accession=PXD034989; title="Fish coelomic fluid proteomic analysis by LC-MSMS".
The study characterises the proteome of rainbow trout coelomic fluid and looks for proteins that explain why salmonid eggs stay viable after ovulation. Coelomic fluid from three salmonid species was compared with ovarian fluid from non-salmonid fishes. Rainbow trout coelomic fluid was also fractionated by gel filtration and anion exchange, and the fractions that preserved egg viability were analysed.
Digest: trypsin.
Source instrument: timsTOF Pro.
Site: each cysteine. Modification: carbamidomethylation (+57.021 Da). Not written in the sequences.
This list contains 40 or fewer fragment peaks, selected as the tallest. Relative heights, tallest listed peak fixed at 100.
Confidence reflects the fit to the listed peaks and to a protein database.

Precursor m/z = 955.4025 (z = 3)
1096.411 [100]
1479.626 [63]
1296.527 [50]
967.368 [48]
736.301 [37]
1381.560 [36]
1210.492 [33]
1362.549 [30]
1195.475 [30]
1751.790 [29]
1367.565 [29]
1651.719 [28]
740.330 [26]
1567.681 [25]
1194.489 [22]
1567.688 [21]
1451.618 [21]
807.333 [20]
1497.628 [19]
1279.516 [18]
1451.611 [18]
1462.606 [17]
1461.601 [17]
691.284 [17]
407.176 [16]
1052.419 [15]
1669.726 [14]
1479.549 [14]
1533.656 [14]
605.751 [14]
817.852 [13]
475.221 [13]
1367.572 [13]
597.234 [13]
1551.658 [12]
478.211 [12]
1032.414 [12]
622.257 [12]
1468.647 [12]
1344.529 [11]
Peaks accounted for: 475.221 is y(5); 622.257 is y(6); 736.301 is y(7); 807.333 is y(8); 967.368 is y(9); 1096.411 is y(10); 1195.475 is y(11); 1296.527 is y(12); 1367.565 is y(13); 1567.681 is y(15); 407.176 is b(3); 478.211 is b(4); 1052.419 is b(9); 1210.492 is b(11); 1497.628 is b(14); 1669.726 is b(16); 1032.414 is y(10)-CH4SO; 1279.516 is b(12)-H2O; 1381.560 is b(13)-NH3; 1479.626 is b(14)-H2O; 1551.658 is b(15)-NH3; 1651.719 is b(16)-H2O; 1751.790 is b(17)-NH3
Top hit: VCFANM(ox)GQQGTSTVATVECANM(ox)DGAGR 99%
PTMs: oxidation on M6 and oxidation on M22
Molecular formula: C112H182N36O44S4
Monoisotopic mass: 2863.1993 Da
Intensity explained: 70%
Backbone bonds with an ion: 14 of 26
Protein: Very low-density lipoprotein receptor-like (lrp13, A0A8C9ZWA4)